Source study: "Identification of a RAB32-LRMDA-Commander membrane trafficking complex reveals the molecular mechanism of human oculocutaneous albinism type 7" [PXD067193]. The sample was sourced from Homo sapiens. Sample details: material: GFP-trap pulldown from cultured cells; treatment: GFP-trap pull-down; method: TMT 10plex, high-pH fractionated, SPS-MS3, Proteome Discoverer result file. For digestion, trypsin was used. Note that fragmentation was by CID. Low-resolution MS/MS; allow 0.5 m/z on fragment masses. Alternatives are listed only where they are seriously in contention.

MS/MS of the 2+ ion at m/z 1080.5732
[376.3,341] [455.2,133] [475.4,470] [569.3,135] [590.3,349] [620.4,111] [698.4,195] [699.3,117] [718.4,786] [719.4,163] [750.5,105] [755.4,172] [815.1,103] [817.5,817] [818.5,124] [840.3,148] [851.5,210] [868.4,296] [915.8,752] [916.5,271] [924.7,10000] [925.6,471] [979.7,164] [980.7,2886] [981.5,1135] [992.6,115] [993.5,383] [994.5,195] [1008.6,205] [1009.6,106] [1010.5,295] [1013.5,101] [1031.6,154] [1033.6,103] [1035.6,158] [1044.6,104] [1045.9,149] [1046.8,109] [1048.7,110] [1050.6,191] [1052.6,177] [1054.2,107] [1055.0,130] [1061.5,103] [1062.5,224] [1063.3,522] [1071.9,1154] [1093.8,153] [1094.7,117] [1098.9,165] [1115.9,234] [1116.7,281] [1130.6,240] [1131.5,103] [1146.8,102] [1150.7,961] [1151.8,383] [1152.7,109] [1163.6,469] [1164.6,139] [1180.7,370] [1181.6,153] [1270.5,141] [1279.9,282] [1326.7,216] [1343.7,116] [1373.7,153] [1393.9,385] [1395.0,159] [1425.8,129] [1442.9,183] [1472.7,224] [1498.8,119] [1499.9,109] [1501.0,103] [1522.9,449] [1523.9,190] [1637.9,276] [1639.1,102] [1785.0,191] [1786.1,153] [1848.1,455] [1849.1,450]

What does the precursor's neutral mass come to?
Subtract 1.00728 from the m/z and multiply the result by 2: 2159.132 Da.

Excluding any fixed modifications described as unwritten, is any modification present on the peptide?
Yes. Modification(s): a TMT 6/10/11-plex tag on K17.

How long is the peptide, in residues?
Number of residues: 17.

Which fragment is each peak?
376.3 -> y1, 475.4 -> y2, 590.3 -> y3, 718.4 -> y4, 817.5 -> y5, 980.7 -> y6, 1150.7 -> y8, 1279.9 -> y9, 1393.9 -> y10, 1522.9 -> y11, 1637.9 -> y12, 1848.1 -> y14, 924.7 -> y14^2+, 1010.5 -> b9, 1180.7 -> b11, 993.5 -> b9-NH3, 1163.6 -> b11-NH3, 1326.7 -> b12-NH3, 1071.9 -> precursor-H2O^2+, 719.4 -> y4 isotope, 818.5 -> y5 isotope, 981.5 -> y6 isotope, 994.5 -> b9-NH3 isotope, 1151.8 -> y8 isotope, 1164.6 -> b11-NH3 isotope, 1181.6 -> b11 isotope, 1395.0 -> y10 isotope, 1523.9 -> y11 isotope, 1639.1 -> y12 isotope, 1849.1 -> y14 isotope

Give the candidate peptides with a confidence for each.
QAIPLDENEGIYVQDVK[TMT6plex] - 0.99

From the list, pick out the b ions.
b9 and b11.

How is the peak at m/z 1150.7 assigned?
The peak at m/z 1150.7 is assigned to y8, which represents the last 8 residues (GIYVQDVK), charge 1+.

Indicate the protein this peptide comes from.
Major vault protein (MVP, Q14764), residues 378 to 394.

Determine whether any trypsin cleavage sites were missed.
None present.